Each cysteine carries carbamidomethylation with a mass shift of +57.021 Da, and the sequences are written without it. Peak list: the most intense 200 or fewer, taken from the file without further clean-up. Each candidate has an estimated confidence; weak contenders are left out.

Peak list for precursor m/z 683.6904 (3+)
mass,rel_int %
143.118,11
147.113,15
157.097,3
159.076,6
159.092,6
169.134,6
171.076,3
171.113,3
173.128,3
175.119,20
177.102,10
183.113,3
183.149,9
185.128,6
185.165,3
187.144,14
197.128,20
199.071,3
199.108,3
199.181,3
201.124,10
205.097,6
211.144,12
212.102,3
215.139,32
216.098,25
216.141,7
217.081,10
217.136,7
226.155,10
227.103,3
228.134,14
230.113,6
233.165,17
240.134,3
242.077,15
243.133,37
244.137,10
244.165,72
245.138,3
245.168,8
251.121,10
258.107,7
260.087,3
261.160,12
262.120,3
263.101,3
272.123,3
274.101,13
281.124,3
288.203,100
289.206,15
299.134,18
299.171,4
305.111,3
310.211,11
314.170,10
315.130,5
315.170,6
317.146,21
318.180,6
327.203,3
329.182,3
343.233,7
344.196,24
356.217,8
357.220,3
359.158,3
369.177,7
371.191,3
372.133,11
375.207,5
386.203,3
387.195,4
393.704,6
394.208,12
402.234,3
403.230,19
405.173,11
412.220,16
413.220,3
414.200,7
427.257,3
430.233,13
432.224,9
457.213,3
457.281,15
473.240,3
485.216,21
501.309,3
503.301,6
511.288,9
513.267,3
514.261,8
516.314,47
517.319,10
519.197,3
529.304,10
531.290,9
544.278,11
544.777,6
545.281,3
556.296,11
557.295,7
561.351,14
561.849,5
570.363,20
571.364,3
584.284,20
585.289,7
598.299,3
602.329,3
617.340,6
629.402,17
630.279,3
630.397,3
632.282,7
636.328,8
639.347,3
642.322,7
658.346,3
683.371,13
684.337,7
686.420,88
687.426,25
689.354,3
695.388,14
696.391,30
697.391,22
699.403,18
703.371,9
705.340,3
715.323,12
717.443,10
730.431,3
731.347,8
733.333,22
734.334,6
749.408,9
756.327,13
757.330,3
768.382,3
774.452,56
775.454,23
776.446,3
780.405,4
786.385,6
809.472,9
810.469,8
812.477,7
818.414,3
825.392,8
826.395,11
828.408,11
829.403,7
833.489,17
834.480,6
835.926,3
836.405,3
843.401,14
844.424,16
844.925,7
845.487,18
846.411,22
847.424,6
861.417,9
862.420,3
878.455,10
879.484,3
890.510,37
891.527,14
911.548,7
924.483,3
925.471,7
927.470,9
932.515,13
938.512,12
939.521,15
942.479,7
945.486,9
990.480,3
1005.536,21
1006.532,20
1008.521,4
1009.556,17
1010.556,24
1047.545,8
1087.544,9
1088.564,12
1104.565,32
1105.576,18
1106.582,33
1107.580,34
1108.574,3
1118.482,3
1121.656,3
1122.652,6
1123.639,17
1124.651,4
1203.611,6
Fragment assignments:
147.113 y1 +K
244.165 y2 +P
343.233 y3 +V
457.281 y4 +N
570.363 y5 +I
774.452 y7 +GF
845.487 y8 +A
932.515 y9 +S
1047.545 y10 +D
1104.565 y11 +G
602.329 y12++ +V
844.424 y17++
215.139 b2 +LT
733.333 b7
846.411 b8 +L
945.486 b9 +V
226.155 y2-H2O
1087.544 y11-NH3
544.278 y11-NH3++
197.128 b2-H2O
344.196 b3-H2O
715.323 b7-H2O
828.408 b8-H2O
927.470 b9-H2O
187.144 a2
705.340 a7
212.102 internal PGG
216.098 internal SAG
242.077 internal GDS-H2O
260.087 internal GDS
272.123 internal VGD
274.101 internal DSA
318.180 internal GFI
327.203 internal INV
359.158 internal VGDS
372.133 internal PGGC
432.224 internal GFIN
485.216 internal PGGCL
584.284 internal PGGCLV
216.141 b2 isotope
245.168 y2 isotope
544.777 y11-NH3++ isotope
545.281 y11-NH3++ 2nd isotope
571.364 y5 isotope
585.289 internal PGGCLV isotope
734.334 b7 isotope
775.454 y7 isotope
844.925 y17++ isotope
1105.576 y11 isotope
Suggested sequence: LTFPGGCLVGDSAGFINVPK
Probability correct: 0.99
Mods: only the fixed ones
Elemental formula: C93H145N23O27S
Backbone bonds with an ion: 14 of 19
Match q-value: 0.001
Protein's organism: Psylliodes chrysocephalus
Looks chimeric with: LEIAEIPYFIR (2+, m/z 682.39): y1 175.119, b2 243.133, y2 288.203, b3 356.217, b4 427.257, b5 556.296, y5 695.388

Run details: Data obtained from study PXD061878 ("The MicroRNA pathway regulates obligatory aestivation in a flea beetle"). Sample from Psylliodes chrysocephalus. Sample details: material: whole body, adult females (pool of 4). Proteins were proteolysed with trypsin. Mass spectrometer Q Exactive, fragmentation HCD.